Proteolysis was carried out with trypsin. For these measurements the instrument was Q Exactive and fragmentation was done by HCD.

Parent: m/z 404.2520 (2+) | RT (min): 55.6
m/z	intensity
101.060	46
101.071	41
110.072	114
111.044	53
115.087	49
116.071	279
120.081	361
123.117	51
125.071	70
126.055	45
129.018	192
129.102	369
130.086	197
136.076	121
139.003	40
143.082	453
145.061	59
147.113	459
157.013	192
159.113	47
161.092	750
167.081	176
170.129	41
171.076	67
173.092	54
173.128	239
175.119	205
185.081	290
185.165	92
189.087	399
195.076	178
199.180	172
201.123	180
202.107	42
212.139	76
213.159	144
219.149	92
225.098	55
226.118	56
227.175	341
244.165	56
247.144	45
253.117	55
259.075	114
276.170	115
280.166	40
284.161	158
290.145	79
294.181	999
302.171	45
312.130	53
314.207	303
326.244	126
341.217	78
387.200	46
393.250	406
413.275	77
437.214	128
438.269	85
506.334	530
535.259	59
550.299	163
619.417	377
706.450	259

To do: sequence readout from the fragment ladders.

For the precursor at m/z 404.2520 in charge state 2+, the neutral mass is 806.489 Da.

y ions: C-terminus first, starting mass water plus a proton (19.018):
y1 147.113: +128.095 = K
y2 294.181: +147.068 = F
y3 393.250: +99.069 = V
y4 506.334: +113.084 = L/I
y5 619.417: +113.083 = L/I
y6 706.450: +87.033 = S
Gap from the last y ion to MH+: 101.05 = T

The b series is read from the N-terminus and starts from a proton (1.007):
b2 189.087: +188.080 = a gap, perhaps G + M, or S + T
b3 302.171: +113.084 = L/I

Peptide matched to the spectrum: TSILVFK, computed mass 806.490 Da. Caveat: nothing in these steps tells L from I.

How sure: secure
Assigned peaks:
- Imm-F, 120.081
- y1-H2O, 129.102
- y1-NH3, 130.086
- y1, 147.113
- a2, 161.092
- b2-H2O, 171.076
- SI-CO internal, 173.128
- LV-CO internal, 185.165
- b2, 189.087
- IL-CO internal, 199.180
- SI internal, 201.123
- LV internal, 213.159
- VF-CO internal, 219.149
- IL internal, 227.175
- VF internal, 247.144
- y2-H2O, 276.170
- b3-H2O, 284.161
- y2, 294.181
- b3, 302.171
- SIL internal, 314.207
- ILV internal, 326.244
- y3, 393.250
- SILV internal, 413.275
- y4, 506.334
- y5, 619.417
- y6, 706.450